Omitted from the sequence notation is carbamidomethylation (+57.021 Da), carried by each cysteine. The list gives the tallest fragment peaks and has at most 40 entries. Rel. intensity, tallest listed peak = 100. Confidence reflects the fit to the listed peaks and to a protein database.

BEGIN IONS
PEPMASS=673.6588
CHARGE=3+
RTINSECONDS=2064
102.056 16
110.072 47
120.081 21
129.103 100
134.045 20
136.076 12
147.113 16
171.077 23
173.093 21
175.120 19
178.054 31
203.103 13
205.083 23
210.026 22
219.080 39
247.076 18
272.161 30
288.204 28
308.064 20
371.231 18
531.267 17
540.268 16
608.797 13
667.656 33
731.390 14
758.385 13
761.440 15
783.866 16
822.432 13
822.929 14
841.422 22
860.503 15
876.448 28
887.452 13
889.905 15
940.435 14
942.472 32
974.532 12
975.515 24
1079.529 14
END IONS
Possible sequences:
- DMEKIWHHTFYNELR - confident
Modifications: none; Theoretical neutral mass: 2017.9469 Da; Error: +3.8 ppm; Share of listed intensity explained: 47%; Precursor neutral mass: 2017.955 Da
Assignments: 110.072 imm H | 219.080 a2 | 667.656 precursor-H2O+++ | 942.472 y7 | 288.204 y2 | 841.422 y6 | 120.081 imm F | 175.120 y1 | 247.076 b2 | 371.231 int. EKI | 531.267 y8-H2O++ | 540.268 y8++ | 102.056 imm E | 822.929 y12++ isotope | 940.435 b7 | 1079.529 y8 | 758.385 y11++ | 608.797 y9++ | 822.432 y12++ | 136.076 imm Y

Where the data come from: Source species: Homo sapiens. Conditions of this sample: strain: HUVEC; material: endothelial cell lysate immunoprecipitate; treatment: VEGF; time: 10 min; extract: control IP (mouse IgG); method: nanoLC-MS/MS Q Exactive, label-free DDA. MS/MS fragmentation: HCD.